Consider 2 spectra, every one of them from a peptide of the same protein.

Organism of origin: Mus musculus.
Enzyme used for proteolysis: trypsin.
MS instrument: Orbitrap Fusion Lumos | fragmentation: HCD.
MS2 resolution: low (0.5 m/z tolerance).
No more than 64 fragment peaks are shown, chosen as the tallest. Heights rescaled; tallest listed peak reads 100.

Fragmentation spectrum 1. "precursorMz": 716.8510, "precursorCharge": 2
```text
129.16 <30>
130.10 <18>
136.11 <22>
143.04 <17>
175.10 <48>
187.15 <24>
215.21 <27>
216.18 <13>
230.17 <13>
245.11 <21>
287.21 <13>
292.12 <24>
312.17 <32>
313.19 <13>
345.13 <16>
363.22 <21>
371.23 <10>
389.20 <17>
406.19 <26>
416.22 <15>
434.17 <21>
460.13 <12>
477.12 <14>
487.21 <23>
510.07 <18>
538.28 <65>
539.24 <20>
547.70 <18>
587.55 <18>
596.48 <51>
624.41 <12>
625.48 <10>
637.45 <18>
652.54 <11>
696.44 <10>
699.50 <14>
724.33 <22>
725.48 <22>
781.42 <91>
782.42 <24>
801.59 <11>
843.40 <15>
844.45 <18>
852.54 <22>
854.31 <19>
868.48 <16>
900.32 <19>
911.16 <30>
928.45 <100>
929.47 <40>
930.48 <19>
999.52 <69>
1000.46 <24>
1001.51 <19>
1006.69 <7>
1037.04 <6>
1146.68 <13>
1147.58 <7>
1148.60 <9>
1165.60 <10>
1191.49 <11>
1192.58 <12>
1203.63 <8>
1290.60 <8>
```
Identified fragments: b_2 143.04, y_1 175.10, b_3 230.17, b_4 287.21, y_2 312.17, a_5 406.19, b_5-18 416.22, b_5 434.17, b_6-18 487.21, y_4 538.28, y_4 13C 539.24, y_5 637.45, y_6 724.33, y_7 781.42, y_7 13C 782.42, y_8 928.45, y_8 13C 929.47, y_9 999.52, y_9 13C 1000.46, y_10 1146.68, y_10 13C 1147.58, y_11 1203.63, y_12 1290.60
Sequence: AASGFAFGSVPEHR
Estimated probability: 0.99

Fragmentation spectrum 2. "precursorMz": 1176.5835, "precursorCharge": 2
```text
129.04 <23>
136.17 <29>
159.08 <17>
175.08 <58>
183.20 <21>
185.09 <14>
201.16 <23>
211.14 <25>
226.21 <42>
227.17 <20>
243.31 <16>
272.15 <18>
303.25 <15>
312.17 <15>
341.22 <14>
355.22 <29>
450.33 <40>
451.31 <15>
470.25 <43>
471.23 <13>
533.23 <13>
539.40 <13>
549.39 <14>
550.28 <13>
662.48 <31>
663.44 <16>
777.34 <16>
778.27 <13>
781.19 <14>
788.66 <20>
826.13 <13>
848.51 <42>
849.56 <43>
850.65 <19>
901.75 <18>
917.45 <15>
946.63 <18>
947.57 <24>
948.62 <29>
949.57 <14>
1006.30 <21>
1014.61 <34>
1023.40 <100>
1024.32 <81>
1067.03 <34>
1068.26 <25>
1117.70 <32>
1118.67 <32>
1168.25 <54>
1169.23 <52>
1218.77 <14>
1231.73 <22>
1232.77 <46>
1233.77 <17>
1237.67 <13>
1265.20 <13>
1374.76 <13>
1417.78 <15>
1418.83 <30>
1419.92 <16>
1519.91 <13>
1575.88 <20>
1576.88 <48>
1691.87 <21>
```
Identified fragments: W immonium 159.08, y_1 175.08, y_2 303.25, y_3 450.33, y_3 13C 451.31, b_5 533.23, y_4 549.39, y_5 662.48, y_5 13C 663.44, b_7 777.34, y_14(2+) 788.66, y_7 848.51, b_9-18 917.45, y_8 947.57, y_18(2+) 1023.40, y_19(2+) 1067.03, y_10 1117.70, y_11 1231.73, y_12 1417.78, y_14 1575.88
Sequence: YGSPQEDGTWNGLVGELVFKR
Estimated probability: 0.99

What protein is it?
Glutamate receptor ionotropic, delta-2 (Grid2, Q61625).

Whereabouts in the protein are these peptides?
YGSPQEDGTWNGLVGELVFKR (496-516), AASGFAFGSVPEHR (948-961).

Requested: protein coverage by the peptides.
Out of 1007 residues, 35; that is 3%.